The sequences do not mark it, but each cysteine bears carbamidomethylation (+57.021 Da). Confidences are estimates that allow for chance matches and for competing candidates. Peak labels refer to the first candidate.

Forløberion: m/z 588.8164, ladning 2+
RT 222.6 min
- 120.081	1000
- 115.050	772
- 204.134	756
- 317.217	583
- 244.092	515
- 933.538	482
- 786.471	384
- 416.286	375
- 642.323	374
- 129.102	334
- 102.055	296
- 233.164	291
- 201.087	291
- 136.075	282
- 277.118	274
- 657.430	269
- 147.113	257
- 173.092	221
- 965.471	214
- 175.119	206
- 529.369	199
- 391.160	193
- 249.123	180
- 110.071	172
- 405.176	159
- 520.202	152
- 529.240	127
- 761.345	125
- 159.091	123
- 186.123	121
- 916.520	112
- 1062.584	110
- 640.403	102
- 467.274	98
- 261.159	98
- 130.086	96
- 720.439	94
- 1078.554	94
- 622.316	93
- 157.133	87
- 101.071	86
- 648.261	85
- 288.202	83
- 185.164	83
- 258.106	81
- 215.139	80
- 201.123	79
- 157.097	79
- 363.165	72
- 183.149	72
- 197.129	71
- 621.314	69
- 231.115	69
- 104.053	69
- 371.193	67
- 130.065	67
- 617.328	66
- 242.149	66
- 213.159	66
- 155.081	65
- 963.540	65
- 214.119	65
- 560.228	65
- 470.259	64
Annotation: y1 (147.11), y2 (204.13), y3 (317.22), y4 (416.29), y5 (529.37), y6 (657.43), y7 (786.47), y8 (933.54), y8^2 (467.27), y9 (1062.58), b1 (115.05), b2 (244.09), b3 (391.16), b4 (520.20), b5 (648.26), b6 (761.35), y1-18 (129.10), y1-17 (130.09), y2-18 (186.12), y6-17 (640.40), y8-17 (916.52), a3 (363.17), int. IV-28 (185.16), int. IV (213.16), int. QI (242.15), int. EF-28 (249.12), int. EQ (258.11), int. EF (277.12), int. EQI (371.19), int. FEQ (405.18), int. EQIV (470.26), immonium Q (101.07), immonium E (102.06), immonium F (120.08)
Best candidate: (carb)-AEFEQIVLGK
Chance of being right: 0.99
Competing matches: n/a
Mods: carbamylation on the N-terminus | Calculated monoisotopic mass: 1175.6186 Da | Share of listed intensity explained: 69% | Backbone bonds with an ion: 9 of 9 | From protein: Uridine phosphorylase 1 (UPP1, Q16831) | Taxon: Homo sapiens | Stretches of unproven order: none

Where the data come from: Origin (species): Homo sapiens. Sample details: material: cell line; strain: 59M. Proteins were subjected to digestion with trypsin. Fragmentation mode: HCD.